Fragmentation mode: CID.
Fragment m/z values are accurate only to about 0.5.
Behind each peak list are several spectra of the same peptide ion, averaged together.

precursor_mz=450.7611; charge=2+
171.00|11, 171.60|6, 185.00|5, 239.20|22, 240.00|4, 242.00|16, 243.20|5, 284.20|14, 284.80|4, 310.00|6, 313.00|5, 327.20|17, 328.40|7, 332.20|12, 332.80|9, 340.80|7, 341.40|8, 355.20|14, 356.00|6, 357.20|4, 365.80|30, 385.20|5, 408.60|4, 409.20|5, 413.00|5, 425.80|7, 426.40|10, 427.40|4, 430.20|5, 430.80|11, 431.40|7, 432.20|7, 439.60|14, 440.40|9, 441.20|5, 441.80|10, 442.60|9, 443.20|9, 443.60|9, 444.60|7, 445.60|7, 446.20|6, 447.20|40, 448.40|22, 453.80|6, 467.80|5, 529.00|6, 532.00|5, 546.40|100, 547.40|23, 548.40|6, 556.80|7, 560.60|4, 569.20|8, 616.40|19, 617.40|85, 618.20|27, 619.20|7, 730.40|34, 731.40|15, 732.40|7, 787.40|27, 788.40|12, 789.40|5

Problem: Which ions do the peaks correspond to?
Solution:
ion	m/z
y3 +NAK	332.20
y4 +D	447.20
y5 +V	546.40
y6 +A	617.40
y7 +L	730.40
y7²⁺	365.80
y8 +G	787.40
b2 +IG	171.00
b3 +L	284.20
b4 +A	355.20
y4-NH3	430.20
a4	327.20
prec-H2O²⁺	441.80
y5 iso1	547.40
y7 iso1	731.40
y8 iso1	788.40

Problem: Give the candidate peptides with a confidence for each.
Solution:
#1 IGLAVDNAK: 99%